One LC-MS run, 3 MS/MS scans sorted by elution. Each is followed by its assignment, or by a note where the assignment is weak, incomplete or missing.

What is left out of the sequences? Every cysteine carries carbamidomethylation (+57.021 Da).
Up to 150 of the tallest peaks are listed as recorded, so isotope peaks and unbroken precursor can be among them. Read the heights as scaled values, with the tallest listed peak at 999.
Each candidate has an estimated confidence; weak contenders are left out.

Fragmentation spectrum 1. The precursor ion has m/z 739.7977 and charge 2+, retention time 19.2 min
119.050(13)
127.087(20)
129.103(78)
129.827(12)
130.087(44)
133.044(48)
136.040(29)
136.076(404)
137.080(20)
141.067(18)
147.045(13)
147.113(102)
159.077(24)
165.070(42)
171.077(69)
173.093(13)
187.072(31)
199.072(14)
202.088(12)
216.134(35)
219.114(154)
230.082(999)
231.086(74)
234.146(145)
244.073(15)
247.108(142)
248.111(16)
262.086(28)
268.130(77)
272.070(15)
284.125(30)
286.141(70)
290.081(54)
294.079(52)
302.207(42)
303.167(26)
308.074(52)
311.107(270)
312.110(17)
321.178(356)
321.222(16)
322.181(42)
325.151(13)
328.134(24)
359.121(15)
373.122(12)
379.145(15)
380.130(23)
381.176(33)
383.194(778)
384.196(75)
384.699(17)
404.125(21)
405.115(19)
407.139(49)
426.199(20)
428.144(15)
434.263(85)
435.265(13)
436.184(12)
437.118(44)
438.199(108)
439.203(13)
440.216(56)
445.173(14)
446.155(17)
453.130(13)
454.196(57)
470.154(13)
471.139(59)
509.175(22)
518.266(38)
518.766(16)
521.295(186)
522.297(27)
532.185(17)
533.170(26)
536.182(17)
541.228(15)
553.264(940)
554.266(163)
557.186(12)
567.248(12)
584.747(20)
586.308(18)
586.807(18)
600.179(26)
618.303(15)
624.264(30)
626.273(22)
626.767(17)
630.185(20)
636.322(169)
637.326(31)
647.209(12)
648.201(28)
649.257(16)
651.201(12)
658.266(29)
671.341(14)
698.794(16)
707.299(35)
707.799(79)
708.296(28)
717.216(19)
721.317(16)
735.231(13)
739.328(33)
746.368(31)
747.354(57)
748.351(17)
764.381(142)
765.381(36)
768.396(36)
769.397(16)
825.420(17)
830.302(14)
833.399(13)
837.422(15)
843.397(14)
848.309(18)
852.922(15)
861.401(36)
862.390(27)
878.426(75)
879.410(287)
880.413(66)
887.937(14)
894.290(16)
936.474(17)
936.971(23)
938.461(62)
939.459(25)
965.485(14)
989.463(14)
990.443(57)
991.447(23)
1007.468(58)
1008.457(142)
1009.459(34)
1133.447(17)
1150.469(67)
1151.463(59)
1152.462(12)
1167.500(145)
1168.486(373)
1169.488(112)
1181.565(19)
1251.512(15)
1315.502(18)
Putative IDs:
1. YM(ox)CEN(deam)QDSISSK (confidence 0.99)
Matched intensity: 43%; Measured neutral mass: 1477.581 Da
Ions assigned:
* 129.103 = y1-H2O
* 130.087 = y1-NH3
* 133.044 = C(cam) immonium
* 136.076 = Y immonium
* 137.080 = Y immonium M+1
* 147.113 = y1
* 216.134 = y2-H2O
* 234.146 = y2
* 247.108 = b2-CH4SO
* 248.111 = b2-CH4SO M+1
* 303.167 = y3-H2O
* 311.107 = b2
* 312.110 = b2 M+1
* 321.178 = y3
* 322.181 = y3 M+1
* 359.121 = int N(deam)QD
* 407.139 = b3-CH4SO
* 434.263 = y4
* 435.265 = y4 M+1
* 437.118 = int M(ox)CE
* 446.155 = int N(deam)QDS
* 453.130 = b3-H2O
* 471.139 = b3
* 521.295 = y5
* 522.297 = y5 M+1
* 533.170 = int CEN(deam)Q
* 536.182 = b4-CH4SO
* 584.747 = y10++
* 600.179 = b4
* 636.322 = y6
* 637.326 = y6 M+1
* 649.257 = y11-H2O++
* 658.266 = y11++
* 707.799 = parent-CH4SO++
* 708.296 = parent-CH4SO++ M+1
* 746.368 = y7-H2O
* 747.354 = y7-NH3
* 748.351 = y7-NH3 M+1
* 764.381 = y7
* 765.381 = y7 M+1
* 861.401 = y8-H2O
* 862.390 = y8-NH3
* 879.410 = y8
* 880.413 = y8 M+1
* 990.443 = y9-H2O
* 991.447 = y9-H2O M+1
* 1008.457 = y9
* 1009.459 = y9 M+1
* 1150.469 = y10-H2O
* 1151.463 = y10-H2O M+1
* 1152.462 = y10-H2O M+2
* 1168.486 = y10
* 1169.488 = y10 M+1
* 1251.512 = y11-CH4SO

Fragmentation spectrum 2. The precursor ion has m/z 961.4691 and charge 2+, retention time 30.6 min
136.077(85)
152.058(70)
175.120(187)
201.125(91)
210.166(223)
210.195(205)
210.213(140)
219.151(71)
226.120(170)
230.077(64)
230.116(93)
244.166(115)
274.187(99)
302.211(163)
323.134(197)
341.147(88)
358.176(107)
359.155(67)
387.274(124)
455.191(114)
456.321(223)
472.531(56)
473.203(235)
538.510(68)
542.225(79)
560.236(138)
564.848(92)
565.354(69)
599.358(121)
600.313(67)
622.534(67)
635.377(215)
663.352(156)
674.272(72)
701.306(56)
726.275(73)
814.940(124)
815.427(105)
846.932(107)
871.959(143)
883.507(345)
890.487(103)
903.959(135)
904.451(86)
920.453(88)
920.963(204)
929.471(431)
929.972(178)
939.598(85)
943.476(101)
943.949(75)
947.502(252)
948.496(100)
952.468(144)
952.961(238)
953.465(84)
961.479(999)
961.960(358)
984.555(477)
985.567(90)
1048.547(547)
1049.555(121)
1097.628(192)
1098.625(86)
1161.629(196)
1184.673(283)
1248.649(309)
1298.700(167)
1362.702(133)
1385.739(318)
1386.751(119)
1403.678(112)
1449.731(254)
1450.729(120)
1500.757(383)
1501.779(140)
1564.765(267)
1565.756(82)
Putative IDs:
1. N(deam)NKDSNSLTGNIM(ox)EIVR (confidence 0.75)
2. NN(deam)KDSNSLTGNIM(ox)EIVR (confidence 0.25)
Localization is not certain.
Measured neutral mass: 1920.924 Da
Ions assigned, taking the likeliest candidate:
* 175.120 = y1
* 201.125 = int SL
* 230.077 = b2
* 274.187 = y2
* 341.147 = b3-NH3
* 358.176 = b3
* 387.274 = y3
* 455.191 = b4-H2O
* 473.203 = b4
* 542.225 = b5-H2O
* 560.236 = b5
* 663.352 = y5
* 674.272 = b6
* 814.940 = y15-CH4SO++
* 846.932 = y15++
* 871.959 = y16-CH4SO++
* 883.507 = y8-CH4SO
* 890.487 = y7
* 903.959 = y16++
* 929.471 = y8-H2O
* 947.502 = y8
* 952.468 = parent-H2O++
* 952.961 = parent-NH3++
* 953.465 = parent-NH3++ M+1
* 984.555 = y9-CH4SO
* 985.567 = y9-CH4SO M+1
* 1048.547 = y9
* 1049.555 = y9 M+1
* 1097.628 = y10-CH4SO
* 1098.625 = y10-CH4SO M+1
* 1161.629 = y10
* 1184.673 = y11-CH4SO
* 1248.649 = y11
* 1298.700 = y12-CH4SO
* 1362.702 = y12
* 1385.739 = y13-CH4SO
* 1386.751 = y13-CH4SO M+1
* 1449.731 = y13
* 1450.729 = y13 M+1
* 1564.765 = y14
* 1565.756 = y14 M+1

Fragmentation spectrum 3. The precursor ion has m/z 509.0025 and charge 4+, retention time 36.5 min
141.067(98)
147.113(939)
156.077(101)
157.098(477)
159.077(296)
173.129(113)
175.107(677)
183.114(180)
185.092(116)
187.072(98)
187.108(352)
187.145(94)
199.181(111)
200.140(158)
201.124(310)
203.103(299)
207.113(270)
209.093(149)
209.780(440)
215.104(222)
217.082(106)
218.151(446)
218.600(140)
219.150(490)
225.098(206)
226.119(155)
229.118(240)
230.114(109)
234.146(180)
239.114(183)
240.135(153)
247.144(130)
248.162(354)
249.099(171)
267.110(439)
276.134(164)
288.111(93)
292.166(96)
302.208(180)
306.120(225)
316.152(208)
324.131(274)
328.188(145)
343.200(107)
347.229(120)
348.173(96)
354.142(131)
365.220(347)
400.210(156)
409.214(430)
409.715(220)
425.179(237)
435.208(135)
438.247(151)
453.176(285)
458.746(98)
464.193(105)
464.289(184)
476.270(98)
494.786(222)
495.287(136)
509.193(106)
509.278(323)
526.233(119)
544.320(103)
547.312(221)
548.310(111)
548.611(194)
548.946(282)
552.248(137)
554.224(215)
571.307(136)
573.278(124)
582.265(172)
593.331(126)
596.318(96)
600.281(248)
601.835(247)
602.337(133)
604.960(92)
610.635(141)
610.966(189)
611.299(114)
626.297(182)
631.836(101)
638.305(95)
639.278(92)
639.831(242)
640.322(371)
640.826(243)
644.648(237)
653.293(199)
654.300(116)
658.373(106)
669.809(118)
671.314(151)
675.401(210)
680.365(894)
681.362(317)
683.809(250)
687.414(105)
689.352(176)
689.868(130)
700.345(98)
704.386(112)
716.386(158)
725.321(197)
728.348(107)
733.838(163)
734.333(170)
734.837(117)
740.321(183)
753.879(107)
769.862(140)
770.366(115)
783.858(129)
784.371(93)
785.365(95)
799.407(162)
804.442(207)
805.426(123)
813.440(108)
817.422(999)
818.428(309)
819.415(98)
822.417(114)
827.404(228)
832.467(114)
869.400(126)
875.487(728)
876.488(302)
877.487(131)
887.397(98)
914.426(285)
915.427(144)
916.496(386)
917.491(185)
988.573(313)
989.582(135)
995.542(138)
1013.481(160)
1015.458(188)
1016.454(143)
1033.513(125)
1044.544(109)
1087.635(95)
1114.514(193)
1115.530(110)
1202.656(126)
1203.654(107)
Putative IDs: unknown
Measured neutral mass: 2031.981 Da

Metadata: organism=Ursus arctos arctos. Sample conditions: material: blood plasma (EDTA); extract: 50K MWCO filter permeate. Cleavage enzyme: trypsin. Instrument: Q Exactive HF (fragmentation by HCD).